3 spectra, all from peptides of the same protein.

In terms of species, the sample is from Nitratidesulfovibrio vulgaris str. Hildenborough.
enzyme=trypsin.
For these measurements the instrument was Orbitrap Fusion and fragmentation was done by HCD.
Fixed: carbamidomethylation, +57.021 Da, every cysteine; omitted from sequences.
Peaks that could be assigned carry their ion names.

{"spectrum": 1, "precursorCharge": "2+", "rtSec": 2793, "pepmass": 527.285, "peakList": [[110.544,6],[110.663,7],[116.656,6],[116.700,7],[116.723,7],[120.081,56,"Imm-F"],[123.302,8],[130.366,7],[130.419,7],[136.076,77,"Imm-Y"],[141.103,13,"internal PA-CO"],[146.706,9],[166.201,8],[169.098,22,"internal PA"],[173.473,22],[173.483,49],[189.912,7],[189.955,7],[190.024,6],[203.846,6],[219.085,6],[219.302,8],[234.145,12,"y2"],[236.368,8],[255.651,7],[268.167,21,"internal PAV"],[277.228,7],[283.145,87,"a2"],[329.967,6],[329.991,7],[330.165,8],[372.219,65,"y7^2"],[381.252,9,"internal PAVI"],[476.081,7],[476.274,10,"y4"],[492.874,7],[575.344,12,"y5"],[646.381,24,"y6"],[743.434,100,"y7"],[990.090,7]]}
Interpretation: FYPAVIESK
Confidence: confident, 99%

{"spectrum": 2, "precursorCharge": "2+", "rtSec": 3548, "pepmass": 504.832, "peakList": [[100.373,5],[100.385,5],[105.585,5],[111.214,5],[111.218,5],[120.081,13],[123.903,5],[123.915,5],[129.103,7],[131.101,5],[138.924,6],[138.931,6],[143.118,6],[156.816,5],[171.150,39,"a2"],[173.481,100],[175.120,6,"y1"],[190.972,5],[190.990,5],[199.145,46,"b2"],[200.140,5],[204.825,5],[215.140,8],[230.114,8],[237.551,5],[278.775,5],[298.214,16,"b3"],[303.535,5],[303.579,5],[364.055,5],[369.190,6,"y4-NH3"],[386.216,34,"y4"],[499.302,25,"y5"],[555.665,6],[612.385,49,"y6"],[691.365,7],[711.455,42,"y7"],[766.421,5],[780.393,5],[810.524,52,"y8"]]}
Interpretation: VVVVLLPGGR
Confidence: confident, 99%

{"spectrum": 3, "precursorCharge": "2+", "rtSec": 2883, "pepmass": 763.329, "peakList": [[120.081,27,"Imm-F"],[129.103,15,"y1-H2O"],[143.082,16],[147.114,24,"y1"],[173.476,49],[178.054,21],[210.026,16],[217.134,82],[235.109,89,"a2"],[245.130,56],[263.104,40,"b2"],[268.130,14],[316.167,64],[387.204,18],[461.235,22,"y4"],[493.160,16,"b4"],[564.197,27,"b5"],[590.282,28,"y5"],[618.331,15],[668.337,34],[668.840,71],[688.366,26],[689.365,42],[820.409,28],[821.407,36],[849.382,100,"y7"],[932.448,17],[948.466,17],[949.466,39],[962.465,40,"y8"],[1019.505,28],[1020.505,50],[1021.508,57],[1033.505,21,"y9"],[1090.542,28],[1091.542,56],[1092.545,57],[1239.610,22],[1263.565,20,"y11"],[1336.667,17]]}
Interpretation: DFDDAICVEEQGK
Confidence: confident, 99%

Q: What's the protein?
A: Ribonuclease R (rnr, Q728Y5).

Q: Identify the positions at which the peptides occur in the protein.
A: VVVVLLPGGR (119-128), DFDDAICVEEQGK (275-287), FYPAVIESK (366-374).

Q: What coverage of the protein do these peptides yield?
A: Together they cover 32 out of 886 residues (4%).